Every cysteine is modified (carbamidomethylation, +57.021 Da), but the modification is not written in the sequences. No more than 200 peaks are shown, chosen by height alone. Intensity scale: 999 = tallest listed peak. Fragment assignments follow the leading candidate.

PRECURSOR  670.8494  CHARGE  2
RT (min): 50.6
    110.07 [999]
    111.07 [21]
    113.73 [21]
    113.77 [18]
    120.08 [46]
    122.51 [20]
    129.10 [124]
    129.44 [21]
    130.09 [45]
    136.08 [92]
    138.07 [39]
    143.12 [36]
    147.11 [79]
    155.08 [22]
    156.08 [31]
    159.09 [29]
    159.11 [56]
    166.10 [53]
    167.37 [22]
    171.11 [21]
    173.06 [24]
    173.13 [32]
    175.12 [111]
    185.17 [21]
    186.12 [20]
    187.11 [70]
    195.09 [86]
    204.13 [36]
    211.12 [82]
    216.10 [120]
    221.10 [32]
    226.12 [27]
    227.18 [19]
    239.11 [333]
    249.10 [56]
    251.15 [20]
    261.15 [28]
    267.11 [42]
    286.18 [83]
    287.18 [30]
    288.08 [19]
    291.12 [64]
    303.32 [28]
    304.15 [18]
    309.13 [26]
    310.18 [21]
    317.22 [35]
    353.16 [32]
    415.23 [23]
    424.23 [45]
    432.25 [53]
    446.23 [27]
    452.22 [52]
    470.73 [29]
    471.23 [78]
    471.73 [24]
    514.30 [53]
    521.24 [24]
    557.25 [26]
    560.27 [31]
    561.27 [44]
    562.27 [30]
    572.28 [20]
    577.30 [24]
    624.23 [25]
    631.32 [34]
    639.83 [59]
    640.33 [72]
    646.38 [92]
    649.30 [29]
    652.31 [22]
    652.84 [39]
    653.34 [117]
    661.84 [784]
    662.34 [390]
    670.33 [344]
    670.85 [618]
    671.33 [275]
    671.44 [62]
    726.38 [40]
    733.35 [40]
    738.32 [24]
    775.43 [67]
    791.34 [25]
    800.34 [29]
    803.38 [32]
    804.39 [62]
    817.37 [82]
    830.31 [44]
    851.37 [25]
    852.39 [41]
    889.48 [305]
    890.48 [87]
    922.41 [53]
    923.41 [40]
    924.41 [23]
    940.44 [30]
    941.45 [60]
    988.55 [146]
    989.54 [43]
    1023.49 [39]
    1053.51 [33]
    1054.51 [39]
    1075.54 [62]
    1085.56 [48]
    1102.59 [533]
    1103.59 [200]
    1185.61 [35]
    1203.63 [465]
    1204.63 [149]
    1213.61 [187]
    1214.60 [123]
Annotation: 175.12: y1; 432.25: y4; 646.38: y6; 775.43: y7; 889.48: y8; 988.55: y9; 1102.59: y10; 1203.63: y11; 239.11: b2; 353.16: b3; 452.22: b4; 1053.51: b10; 415.23: y4-NH3; 1085.56: y10-NH3; 1185.61: y11-H2O; 221.10: b2-H2O; 211.12: a2; 424.23: a4; 661.84: prec-H2O++; 670.85: prec++; 143.12: int. GL-CO; 171.11: int. GL; 216.10: int. TN; 110.07: immonium H; 111.07: immonium H 13C; 662.34: prec-H2O++ 13C; 890.48: y8 13C; 1054.51: b10 13C; 1103.59: y10 13C; 1204.63: y11 13C
Top candidate: HTNVNETLSGLR - 99%
Mods: none; Explained intensity: 59%; Backbone bonds with an ion: 9 of 11; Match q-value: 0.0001; Order not fixed by the main ion series: T7-L8, S9-G10

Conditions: Enzyme: trypsin. Spectra were acquired by HCD fragmentation.